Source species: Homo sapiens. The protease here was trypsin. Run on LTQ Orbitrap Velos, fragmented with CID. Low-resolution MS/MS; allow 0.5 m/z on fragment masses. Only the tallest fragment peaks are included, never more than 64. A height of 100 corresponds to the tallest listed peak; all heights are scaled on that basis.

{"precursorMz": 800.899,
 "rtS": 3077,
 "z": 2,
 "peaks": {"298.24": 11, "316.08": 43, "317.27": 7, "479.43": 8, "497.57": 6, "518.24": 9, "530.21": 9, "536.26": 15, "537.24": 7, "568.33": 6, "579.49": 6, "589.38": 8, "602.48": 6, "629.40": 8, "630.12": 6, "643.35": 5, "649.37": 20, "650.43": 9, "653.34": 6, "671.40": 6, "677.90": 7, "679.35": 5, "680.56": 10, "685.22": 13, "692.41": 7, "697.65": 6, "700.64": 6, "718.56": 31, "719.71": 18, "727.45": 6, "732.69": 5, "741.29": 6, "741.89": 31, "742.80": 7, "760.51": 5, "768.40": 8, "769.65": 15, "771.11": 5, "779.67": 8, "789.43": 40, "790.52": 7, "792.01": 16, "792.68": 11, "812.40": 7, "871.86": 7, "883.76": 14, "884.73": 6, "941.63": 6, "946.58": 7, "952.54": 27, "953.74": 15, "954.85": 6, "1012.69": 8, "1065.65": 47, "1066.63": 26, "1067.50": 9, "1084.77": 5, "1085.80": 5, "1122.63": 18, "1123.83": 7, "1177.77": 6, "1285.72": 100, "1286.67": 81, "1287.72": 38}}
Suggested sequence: M(+15.99)KEIAEAYLGYPVT
ID confidence: confident
Other contenders: n/a
Modifications: oxidation on M1
Chemical formula: C73H113N15O23S
Theoretical neutral mass: 1599.7854 Da
Intensity explained: 64%
Cleavages seen: 9 of 13
Cleavage: one end was not made by the enzyme
Identified fragments: 316.08 -> y3, 479.43 -> y4, 536.26 -> y5, 649.37 -> y6, 812.40 -> y7, 883.76 -> y8, 1012.69 -> y9, 727.45 -> y13²⁺, 518.24 -> b4, 589.38 -> b5, 718.56 -> b6, 789.43 -> b7, 952.54 -> b8, 1065.65 -> b9, 1122.63 -> b10, 1285.72 -> b11, 298.24 -> y3-H2O, 792.01 -> prec-H2O²⁺, 537.24 -> y5 isotope, 650.43 -> y6 isotope, 719.71 -> b6 isotope, 790.52 -> b7 isotope, 884.73 -> y8 isotope, 1066.63 -> b9 isotope, 1123.83 -> b10 isotope, 1286.67 -> b11 isotope